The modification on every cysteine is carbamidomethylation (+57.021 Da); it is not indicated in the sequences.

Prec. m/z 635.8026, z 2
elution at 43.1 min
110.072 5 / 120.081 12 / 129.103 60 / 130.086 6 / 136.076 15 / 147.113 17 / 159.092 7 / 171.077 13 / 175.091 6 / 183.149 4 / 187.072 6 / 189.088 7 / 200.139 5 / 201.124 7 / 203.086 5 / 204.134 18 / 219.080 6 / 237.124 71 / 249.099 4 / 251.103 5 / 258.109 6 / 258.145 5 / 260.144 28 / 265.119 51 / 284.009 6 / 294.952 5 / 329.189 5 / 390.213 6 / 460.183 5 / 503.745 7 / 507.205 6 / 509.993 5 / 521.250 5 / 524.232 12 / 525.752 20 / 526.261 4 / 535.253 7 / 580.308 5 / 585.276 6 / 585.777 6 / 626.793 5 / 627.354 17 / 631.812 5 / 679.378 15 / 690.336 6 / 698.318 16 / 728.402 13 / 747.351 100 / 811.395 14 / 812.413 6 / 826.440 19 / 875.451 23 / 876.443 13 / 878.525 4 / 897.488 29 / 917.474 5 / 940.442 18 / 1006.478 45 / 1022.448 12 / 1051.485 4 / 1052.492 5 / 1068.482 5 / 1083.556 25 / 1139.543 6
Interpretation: TYMKPEMWGK (near certain)
Modifications: none | Theoretical neutral mass: 1269.5886 Da | Matched intensity: 54% | Bonds covered: 8 of 9 | Observed mass: 1269.591 Da
Peak labels: 129.103 is y1-H2O+; 130.086 is y1-NH3+; 136.076 is immonium Y; 147.113 is y1+; 159.092 is immonium W; 204.134 is y2+; 237.124 is a2+; 260.144 is int MK; 265.119 is b2+; 390.213 is y3+; 503.745 is y8++; 521.250 is y4+; 585.276 is y9++; 585.777 is y9++ M+1; 626.793 is parent-H2O++; 747.351 is y6+; 875.451 is y7+; 1006.478 is y8+

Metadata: Sample origin: Homo sapiens. Fragmentation technique: HCD.